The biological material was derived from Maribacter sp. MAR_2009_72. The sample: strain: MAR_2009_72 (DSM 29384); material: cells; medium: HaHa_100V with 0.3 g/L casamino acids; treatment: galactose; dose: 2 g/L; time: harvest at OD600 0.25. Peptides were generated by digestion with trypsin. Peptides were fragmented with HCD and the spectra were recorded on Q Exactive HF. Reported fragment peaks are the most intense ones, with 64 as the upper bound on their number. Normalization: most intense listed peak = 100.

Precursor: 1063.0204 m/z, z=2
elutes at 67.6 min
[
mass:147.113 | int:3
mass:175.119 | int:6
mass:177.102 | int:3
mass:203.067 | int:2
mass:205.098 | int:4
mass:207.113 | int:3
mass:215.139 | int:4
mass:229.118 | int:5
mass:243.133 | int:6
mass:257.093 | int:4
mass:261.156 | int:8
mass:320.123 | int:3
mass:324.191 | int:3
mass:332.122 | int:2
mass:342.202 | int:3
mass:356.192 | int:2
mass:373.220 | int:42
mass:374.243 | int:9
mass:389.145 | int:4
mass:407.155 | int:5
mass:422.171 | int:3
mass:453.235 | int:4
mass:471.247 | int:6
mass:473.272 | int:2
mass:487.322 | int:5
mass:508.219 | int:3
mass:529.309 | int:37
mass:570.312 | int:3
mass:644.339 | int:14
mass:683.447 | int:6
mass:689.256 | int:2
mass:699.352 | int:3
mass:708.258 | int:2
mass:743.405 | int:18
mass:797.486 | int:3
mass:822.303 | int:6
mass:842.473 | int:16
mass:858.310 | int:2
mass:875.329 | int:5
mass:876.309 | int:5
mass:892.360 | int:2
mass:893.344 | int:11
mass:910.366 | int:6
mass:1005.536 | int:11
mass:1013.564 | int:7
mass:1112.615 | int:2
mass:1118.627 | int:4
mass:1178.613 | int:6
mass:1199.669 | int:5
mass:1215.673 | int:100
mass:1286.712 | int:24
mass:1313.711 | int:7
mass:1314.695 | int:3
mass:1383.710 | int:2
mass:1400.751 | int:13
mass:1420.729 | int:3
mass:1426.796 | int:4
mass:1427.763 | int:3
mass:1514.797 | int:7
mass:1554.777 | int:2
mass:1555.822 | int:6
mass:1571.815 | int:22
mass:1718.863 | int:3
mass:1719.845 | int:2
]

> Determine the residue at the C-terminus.
R, arginine.

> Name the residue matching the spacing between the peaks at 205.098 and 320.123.
Measured gap 115.025 versus residue mass 115.027: a match to asparagine (N) with deamidation.

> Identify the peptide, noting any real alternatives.
GFN[+0.9840]SFGNNAPLYVVDGVPTR - secure

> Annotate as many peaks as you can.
{"y1": 175.119, "a2": 177.102, "N[+0.9840]S internal": 203.067, "b2": 205.098, "b3": 320.123, "y3-NH3": 356.192, "y3": 373.220, "b4-H2O": 389.145, "b4": 407.155, "y5": 529.309, "y6": 644.339, "b7-NH3": 708.258, "y7": 743.405, "b8-NH3": 822.303, "y8": 842.473, "b9-H2O": 892.360, "b9-NH3": 893.344, "b9": 910.366, "y9": 1005.536, "y10": 1118.627, "y11": 1215.673, "y12": 1286.712, "y13": 1400.751, "y14": 1514.797, "y15-NH3": 1554.777, "y15": 1571.815}

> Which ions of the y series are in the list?
y1, y3, y5, y6, y7, y8, y9, y10, y11, y12, y13, y14 and y15.

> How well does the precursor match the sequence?
Error in ppm: -0.6 (calculated m/z 1063.0211).

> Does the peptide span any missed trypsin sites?
Missed sites: 0.